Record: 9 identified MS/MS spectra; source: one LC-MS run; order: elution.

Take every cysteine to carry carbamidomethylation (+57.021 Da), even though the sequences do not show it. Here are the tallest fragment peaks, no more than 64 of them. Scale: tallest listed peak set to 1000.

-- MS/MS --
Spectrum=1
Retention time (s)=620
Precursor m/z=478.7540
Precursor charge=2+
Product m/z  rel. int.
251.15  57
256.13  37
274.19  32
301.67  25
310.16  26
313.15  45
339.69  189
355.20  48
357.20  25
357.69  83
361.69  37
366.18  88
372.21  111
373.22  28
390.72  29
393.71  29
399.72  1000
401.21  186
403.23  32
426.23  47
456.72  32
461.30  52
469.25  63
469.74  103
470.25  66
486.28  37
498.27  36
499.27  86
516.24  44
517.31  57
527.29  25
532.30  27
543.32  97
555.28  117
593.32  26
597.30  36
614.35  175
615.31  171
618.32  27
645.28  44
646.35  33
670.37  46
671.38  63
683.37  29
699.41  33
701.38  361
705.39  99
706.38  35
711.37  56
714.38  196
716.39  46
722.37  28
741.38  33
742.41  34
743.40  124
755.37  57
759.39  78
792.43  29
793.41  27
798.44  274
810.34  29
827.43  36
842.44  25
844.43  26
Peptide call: SAPSAGIEPK, good, 90%
Explained intensity: 43% | Observed mass: 955.493 Da
Interpreted peaks:
399.72 → y8++
701.38 → y7+
798.44 → y8+
614.35 → y6+
555.28 → int(PSAGIE)
543.32 → y5+
355.20 → y3-H2O+
426.23 → y9-H2O++
313.15 → int(PSAG)
256.13 → b3+
390.72 → y8-H2O++
683.37 → y7-H2O+

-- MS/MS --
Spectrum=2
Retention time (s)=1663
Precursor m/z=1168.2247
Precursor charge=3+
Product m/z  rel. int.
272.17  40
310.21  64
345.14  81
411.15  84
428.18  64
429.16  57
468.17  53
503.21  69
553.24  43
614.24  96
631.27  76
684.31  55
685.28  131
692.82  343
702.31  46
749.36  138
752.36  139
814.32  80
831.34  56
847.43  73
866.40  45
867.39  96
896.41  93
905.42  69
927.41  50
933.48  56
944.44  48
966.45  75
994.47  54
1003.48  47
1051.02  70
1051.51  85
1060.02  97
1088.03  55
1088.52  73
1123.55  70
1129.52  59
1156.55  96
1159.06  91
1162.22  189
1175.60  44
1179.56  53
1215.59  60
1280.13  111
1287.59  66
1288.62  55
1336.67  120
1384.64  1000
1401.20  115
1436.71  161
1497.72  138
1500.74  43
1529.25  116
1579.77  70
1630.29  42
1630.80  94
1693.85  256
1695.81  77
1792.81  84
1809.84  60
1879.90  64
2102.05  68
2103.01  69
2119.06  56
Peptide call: QDTTGQAEIELAAGHTGEPVLPGTYVDYETSPR, firm, 99%
Explained intensity: 86% | Observed mass: 3501.652 Da
Interpreted peaks:
1384.64 → y12+
692.82 → y12++
1693.85 → y15+
1162.22 → prec-H2O+++
1436.71 → y27++
752.36 → y6+
749.36 → y13++
1497.72 → y13+
685.28 → b7-NH3+
1336.67 → y25++
1529.25 → y29++
1401.20 → y26++
1280.13 → y24++
1060.02 → b21++
614.24 → b6-NH3+
867.39 → y7+
1630.80 → y31++ M+1
896.41 → b18-H2O++
1159.06 → y22++
1051.51 → b21-NH3++
1792.81 → b18-NH3+
345.14 → b3+
814.32 → b8-NH3+
631.27 → b6+
966.45 → y8+
847.43 → y15++
1579.77 → y30++
1123.55 → y21++
1051.02 → b21-H2O++
503.21 → b5+
905.42 → b18++
1287.59 → y11+
1879.90 → y17+
310.21 → int(PVL)
428.18 → b4-H2O+
1809.84 → b18+
1215.59 → y23++
1129.52 → y9+
429.16 → b4-NH3+
2119.06 → b21+
831.34 → b8+
1088.03 → y20++
994.47 → b20-H2O++
927.41 → b9-NH3+
944.44 → b9+
1003.48 → b20++
702.31 → b7+
1500.74 → y28++
1630.29 → y31++
272.17 → y2+

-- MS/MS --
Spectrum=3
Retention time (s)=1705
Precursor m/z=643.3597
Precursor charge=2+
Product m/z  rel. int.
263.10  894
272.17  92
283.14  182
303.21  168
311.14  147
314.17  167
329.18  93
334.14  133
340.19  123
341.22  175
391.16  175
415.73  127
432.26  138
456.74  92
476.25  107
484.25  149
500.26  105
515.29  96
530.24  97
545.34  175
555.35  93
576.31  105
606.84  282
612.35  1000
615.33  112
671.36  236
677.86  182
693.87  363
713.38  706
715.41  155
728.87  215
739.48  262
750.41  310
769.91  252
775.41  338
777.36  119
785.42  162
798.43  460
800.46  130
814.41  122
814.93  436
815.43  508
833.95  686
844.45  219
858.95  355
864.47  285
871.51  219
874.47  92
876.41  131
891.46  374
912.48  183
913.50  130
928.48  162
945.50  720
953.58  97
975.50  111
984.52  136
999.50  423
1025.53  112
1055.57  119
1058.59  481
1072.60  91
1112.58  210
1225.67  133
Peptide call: NLLTENIEALR, firm, 99%
Explained intensity: 15% | Species: Myxococcus xanthus | Observed mass: 1284.705 Da
Interpreted peaks:
945.50 → y8+
1058.59 → y9+
798.43 → b7+
844.45 → y7+
341.22 → b3+
928.48 → y8-NH3+
715.41 → y6+
Another precursor seems to contribute: FDAGIAEIISHYPPDRK (3+, m/z 643.67): b2+ 263.10, y2+ 303.21, b3+ 334.14, b4+ 391.16, y5+ 612.35, y6+ 775.41, y8+ 999.50, y9+ 1112.58, y10+ 1225.67

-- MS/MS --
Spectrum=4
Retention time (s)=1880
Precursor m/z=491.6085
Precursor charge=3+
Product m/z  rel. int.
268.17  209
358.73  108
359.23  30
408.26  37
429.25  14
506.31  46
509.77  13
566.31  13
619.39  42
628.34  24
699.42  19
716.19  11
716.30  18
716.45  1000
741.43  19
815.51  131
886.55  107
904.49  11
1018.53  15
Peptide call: LDLLNYISHGVTK, good, 90%
Explained intensity: 5% | Observed mass: 1471.804 Da
Interpreted peaks:
628.34 → y6+
741.43 → y7+
1018.53 → y9+
509.77 → y9++
566.31 → y10++
904.49 → y8+

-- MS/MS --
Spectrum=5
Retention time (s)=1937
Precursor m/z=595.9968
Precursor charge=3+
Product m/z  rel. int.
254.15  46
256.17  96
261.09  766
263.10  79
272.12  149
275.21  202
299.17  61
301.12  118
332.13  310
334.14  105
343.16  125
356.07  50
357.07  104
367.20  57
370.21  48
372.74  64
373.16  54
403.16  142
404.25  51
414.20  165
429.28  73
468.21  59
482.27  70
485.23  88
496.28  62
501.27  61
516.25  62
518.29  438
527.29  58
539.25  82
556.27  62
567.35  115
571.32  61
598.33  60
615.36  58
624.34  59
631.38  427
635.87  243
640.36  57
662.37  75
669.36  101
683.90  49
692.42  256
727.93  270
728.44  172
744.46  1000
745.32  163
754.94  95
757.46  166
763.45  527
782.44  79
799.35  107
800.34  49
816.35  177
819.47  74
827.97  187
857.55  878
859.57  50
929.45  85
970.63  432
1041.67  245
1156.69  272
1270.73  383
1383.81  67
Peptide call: MEAALNDALILINEKK, firm, 99%
Explained intensity: 80% | Species: Myxococcus xanthus | Observed mass: 1784.969 Da
Interpreted peaks:
744.46 → y6+
857.55 → y7+
261.09 → b2+
763.45 → y14++
518.29 → y4+
970.63 → y8+
631.38 → y5+
1270.73 → y11+
332.13 → b3+
1156.69 → y10+
727.93 → y13++
692.42 → y12++
1041.67 → y9+
635.87 → y11++
275.21 → y2+
827.97 → y15++
816.35 → b8+
414.20 → int(ALND)
745.32 → b7+
272.12 → int(EAA)
403.16 → b4+
343.16 → int(LND)
301.12 → int(NDA)
256.17 → int(AAL)
754.94 → y14-NH3++
929.45 → b9+
819.47 → y15-NH3++
429.28 → y7++
1383.81 → y12+
372.74 → y6++
516.25 → b5+
501.27 → y4-NH3+
299.17 → int(ALN)
404.25 → y3+
683.90 → y12-NH3++
370.21 → int(AALN)

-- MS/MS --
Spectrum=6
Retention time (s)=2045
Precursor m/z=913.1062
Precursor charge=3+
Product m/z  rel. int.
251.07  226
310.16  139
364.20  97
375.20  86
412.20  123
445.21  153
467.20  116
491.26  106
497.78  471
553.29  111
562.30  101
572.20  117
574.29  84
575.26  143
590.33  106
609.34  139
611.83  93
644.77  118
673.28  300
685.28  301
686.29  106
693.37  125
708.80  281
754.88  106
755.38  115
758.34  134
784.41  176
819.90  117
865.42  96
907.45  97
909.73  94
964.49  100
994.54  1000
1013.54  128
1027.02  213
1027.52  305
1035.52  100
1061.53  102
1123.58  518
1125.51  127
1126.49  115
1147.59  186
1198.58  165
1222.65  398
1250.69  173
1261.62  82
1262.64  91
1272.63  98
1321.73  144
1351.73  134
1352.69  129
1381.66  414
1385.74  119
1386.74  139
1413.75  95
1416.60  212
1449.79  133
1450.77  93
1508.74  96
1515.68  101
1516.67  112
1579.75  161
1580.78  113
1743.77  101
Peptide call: MMGHDLPDDLYGAVVEPLGHVSAASR, good, 90%
Explained intensity: 53% | Species: Myxococcus xanthus | Observed mass: 2736.297 Da
Interpreted peaks:
994.54 → y10+
1123.58 → y11+
497.78 → y10++
1222.65 → y12+
1027.52 → y20++ M+1
685.28 → b6+
673.28 → b12++
708.80 → b13++
1027.02 → y20++
1416.60 → b13+
784.41 → y8+
1321.73 → y13+
758.34 → b14++
1449.79 → y15+
644.77 → b11++
572.20 → b5+
1516.67 → b14+ M+1
553.29 → y11-H2O++
590.33 → y6+
491.26 → y5+
1743.77 → b16+
562.30 → y11++
1515.68 → b14+
364.20 → y7++
611.83 → y12++

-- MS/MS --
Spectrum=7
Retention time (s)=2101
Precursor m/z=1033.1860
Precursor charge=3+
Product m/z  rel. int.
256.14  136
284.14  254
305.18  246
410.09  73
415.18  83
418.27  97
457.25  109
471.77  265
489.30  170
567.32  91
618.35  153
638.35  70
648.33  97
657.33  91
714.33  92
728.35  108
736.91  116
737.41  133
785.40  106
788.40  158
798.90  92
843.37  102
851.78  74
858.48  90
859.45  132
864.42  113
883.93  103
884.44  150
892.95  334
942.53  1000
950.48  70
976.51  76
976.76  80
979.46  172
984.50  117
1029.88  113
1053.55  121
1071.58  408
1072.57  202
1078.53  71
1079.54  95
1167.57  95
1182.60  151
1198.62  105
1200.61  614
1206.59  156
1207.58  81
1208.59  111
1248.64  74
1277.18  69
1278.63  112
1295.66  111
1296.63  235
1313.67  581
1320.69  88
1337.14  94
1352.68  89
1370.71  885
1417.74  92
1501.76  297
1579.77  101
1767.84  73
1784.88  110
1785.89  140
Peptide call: QKVEVLDGDITDPWMGLEEPQVEALTGK, good, 90%
Explained intensity: 69% | Observed mass: 3096.536 Da
Interpreted peaks:
942.53 → y9+
1370.71 → y13+
1200.61 → y11+
1313.67 → b12+
1071.58 → y10+
892.95 → y16++
1501.76 → y14+
471.77 → y9++
284.14 → int(PW)
305.18 → y3+
1296.63 → b12-NH3+
489.30 → y5+
618.35 → y6+
1182.60 → y11-H2O+
884.44 → y16-NH3++
256.14 → int(PW-CO)
1053.55 → y10-H2O+
984.50 → b9+
864.42 → b15++
1295.66 → b12-H2O+
1198.62 → b11+
883.93 → b16-H2O++
1579.77 → b14-NH3+
648.33 → b12-H2O++
418.27 → y4+
714.33 → int(PWMGLE)
798.90 → b14++
567.32 → b5-NH3+
657.33 → b12++
415.18 → int(PWM)
1767.84 → b16-NH3+
1078.53 → b19++
950.48 → y17++

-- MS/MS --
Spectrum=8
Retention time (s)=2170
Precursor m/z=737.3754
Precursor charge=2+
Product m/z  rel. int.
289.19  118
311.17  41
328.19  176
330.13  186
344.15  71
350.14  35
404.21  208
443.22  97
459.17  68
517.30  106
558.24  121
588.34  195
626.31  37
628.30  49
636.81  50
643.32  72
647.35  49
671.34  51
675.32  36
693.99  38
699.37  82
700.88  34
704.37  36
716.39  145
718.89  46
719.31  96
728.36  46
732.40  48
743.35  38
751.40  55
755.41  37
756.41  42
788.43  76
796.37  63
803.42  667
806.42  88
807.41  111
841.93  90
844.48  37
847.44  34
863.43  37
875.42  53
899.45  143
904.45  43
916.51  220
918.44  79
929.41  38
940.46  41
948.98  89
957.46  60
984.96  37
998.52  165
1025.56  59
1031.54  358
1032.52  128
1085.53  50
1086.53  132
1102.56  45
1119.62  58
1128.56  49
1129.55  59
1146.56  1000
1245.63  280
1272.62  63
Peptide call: DLVDDLSQALDAAK, firm, 99%
Explained intensity: 59% | Species: Myxococcus xanthus | Observed mass: 1472.736 Da
Interpreted peaks:
1146.56 → y11+
803.42 → y8+
1031.54 → y10+
1245.63 → y12+
916.51 → y9+
404.21 → y4+
588.34 → y6+
330.13 → int(VDD)
328.19 → b3+
716.39 → y7+
558.24 → b5+
289.19 → y3+
517.30 → y5+
443.22 → b4+
699.37 → y7-NH3+
344.15 → int(DDL)
957.46 → b9+
1128.56 → y11-H2O+

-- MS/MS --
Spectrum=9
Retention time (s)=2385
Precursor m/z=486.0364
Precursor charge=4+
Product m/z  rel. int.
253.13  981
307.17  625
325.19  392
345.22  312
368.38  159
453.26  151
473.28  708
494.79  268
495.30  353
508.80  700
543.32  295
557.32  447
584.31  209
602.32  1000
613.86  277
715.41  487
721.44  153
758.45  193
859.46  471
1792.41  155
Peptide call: KISSMKDLLPILEQVAR, good, 90%
Explained intensity: 50% | Species: Myxococcus xanthus | Observed mass: 1940.116 Da
Interpreted peaks:
602.32 → y5+
473.28 → y4+
508.80 → b9++
715.41 → y6+
557.32 → b10++
345.22 → y3+
613.86 → b11++
584.31 → y5-H2O+

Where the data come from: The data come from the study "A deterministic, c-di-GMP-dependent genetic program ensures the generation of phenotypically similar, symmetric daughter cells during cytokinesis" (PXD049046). This one is from Myxococcus xanthus. Sample conditions: material: cells; treatment: biotin 100 µM and cephalexin 35 µg/ml; time: 4 h; medium: 1% CTT liquid medium; extract: streptavidin enrichment of biotinylated proteins, on-bead tryptic digest. Digestion enzyme: trypsin. Fragmentation was carried out by HCD, with Orbitrap Exploris 480 as the instrument.